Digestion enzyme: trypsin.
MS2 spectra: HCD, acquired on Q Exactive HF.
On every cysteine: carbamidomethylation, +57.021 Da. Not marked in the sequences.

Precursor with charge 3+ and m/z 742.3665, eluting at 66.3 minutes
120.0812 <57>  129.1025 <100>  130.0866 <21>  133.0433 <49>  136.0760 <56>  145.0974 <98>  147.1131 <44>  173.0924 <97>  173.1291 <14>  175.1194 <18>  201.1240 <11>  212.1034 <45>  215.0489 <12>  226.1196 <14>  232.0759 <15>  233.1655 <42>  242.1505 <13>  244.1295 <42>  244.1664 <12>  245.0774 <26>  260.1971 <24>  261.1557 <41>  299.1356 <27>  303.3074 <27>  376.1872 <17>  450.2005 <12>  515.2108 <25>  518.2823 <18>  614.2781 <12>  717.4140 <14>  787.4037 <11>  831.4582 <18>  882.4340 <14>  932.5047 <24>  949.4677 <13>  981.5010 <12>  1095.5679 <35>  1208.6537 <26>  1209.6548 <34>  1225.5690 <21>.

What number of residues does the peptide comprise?
The peptide has 20 residues.

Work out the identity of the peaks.
129.1025 y1-H2O, 130.0866 y1-NH3, 133.0433 immonium C(cam), 136.0760 immonium Y, 145.0974 a2, 147.1131 y1, 173.0924 b2, 212.1034 PN internal, 226.1196 b3-H2O, 232.0759 AC internal, 244.1295 b3, 260.1971 y2, 299.1356 PNS internal, 450.2005 YTNA internal, 515.2108 PNSSE internal, 518.2823 y4, 614.2781 PNSSEV internal, 717.4140 y6, 831.4582 y7, 932.5047 y8, 1095.5679 y9, 1208.6537 y10, 1209.6548 y10 isotope

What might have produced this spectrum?
TAACPNSSEVLYTNAKEELK [99%]

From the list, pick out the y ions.
y1, y2, y4, y6, y7, y8, y9 and y10.